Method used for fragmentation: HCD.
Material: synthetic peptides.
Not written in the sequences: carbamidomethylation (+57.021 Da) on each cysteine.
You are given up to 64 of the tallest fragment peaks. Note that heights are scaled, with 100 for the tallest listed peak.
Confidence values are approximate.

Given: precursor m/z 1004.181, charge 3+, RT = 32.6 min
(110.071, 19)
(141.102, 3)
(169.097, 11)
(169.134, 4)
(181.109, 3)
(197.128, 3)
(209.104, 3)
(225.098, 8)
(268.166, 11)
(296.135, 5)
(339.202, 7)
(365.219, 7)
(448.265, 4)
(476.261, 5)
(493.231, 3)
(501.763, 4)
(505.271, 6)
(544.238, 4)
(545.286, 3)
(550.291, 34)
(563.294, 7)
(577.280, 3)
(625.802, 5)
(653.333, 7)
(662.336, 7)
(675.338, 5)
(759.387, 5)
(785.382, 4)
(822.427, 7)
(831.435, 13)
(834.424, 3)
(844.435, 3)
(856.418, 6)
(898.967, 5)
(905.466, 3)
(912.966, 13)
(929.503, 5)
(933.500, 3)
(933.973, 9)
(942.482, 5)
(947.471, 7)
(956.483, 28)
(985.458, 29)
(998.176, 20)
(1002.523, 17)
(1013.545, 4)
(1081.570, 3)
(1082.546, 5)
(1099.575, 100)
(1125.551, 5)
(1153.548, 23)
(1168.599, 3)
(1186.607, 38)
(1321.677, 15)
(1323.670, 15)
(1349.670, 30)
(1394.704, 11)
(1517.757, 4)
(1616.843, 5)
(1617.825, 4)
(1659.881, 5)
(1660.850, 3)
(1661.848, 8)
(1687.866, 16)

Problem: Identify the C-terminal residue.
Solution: Arginine (R).

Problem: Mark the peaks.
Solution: y11 1099.575 | y12 1186.607 | y11++ 550.291 | b13 1349.670 | b9 985.458 | b19++ 956.483 | b11 1153.548 | parent-H2O+++ 998.176 | imm H 110.071 | y10 1002.523 | b17 1687.866 | y13 1323.670 | a13 1321.677 | y17++ 831.435 | b18++ 912.966 | internal APV 268.166 | internal PA 169.097 | y14 1394.704 | internal HS 225.098 | y17 1661.848 | internal PAVA 339.202 | y13++ 662.336 | y17-H2O++ 822.427 | b19-H2O++ 947.471 | y13-H2O++ 653.333 | internal PAPV 365.219 | internal PAVAHS 563.294 | b8 856.418 | y5 505.271 | b16 1616.843 | a17 1659.881 | a11 1125.551 | y19++ 929.503 | internal PAVAH 476.261 | y11-NH3 1082.546 | b12++ 625.802 | b15++ 759.387 | internal AHS 296.135 | b13++ 675.338 | internal PV-CO 169.134 | b4 544.238 | y21++ 1013.545 | y10++ 501.763 | b7 785.382 | b15 1517.757 | internal AH 209.104 | y8 834.424 | internal PV 197.128 | b9++ 493.231 | internal PA-CO 141.102 | y11-H2O 1081.570 | b11++ 577.280 | b17++ 844.435 | y12-H2O 1168.599 | internal AH-CO 181.109 | y9 905.466

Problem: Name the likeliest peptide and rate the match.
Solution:
#1 EREEGALAEPAPVPAVAHSPPATVEAATSR, 98%

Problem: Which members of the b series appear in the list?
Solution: b4, b7, b8, b9, b11, b12, b13, b15, b16, b17, b18 and b19.